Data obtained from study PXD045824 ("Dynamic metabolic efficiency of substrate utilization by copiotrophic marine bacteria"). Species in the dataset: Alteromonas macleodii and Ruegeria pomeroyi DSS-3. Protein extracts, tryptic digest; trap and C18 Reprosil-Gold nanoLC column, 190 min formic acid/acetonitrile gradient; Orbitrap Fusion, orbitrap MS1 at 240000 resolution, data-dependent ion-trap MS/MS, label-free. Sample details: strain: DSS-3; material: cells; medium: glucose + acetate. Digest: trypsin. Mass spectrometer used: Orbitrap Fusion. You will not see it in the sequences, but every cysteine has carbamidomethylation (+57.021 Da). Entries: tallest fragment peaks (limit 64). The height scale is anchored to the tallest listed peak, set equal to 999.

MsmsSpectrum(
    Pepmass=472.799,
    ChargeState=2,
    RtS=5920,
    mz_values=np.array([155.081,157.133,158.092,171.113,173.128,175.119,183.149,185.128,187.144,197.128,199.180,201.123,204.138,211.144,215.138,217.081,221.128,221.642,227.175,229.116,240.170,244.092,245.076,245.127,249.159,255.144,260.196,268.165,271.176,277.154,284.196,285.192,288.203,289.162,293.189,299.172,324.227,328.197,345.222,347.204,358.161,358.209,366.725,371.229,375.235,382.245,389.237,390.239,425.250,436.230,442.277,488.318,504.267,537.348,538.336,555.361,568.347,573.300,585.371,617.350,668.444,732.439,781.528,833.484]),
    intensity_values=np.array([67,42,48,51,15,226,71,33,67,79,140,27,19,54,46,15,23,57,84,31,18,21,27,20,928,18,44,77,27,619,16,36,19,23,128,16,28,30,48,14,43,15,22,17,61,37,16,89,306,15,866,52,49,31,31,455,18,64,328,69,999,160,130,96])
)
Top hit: YLIIPGIR, 0.99
Mods: none
Formula: C46H77N11O10
Theoretical neutral mass: 943.5855 Da
Explained intensity: 74%
Bond coverage: 7 of 7
Protein: Methanethiol oxidase (SPO1643, Q5LSX1)
Position in protein: 93-100
Precursor neutral mass: 943.583 Da
Residues whose order the peaks leave open: none
Fragment matches: 668.444 -> y6, 249.159 -> a2, 442.277 -> y4, 277.154 -> b2, 555.361 -> y5, 425.250 -> y4-NH3, 175.119 -> y1, 199.180 -> internal LI-CO, 781.528 -> y7, 390.239 -> b3, 227.175 -> internal LI, 268.165 -> internal IPG, 183.149 -> internal IP-CO, 155.081 -> internal PG, 221.642 -> y4²⁺, 211.144 -> internal IP, 171.113 -> internal GI, 158.092 -> y1-NH3, 345.222 -> y3, 538.336 -> y5-NH3, 328.197 -> y3-NH3, 324.227 -> internal IIP, 271.176 -> y2-NH3, 288.203 -> y2
Probable co-eluting peptide: ITFPILSR, 2+, precursor 473.79. Ions: 215.138 -> b2, 375.235 -> y3, 488.318 -> y4, 585.371 -> y5, 732.439 -> y6, 833.484 -> y7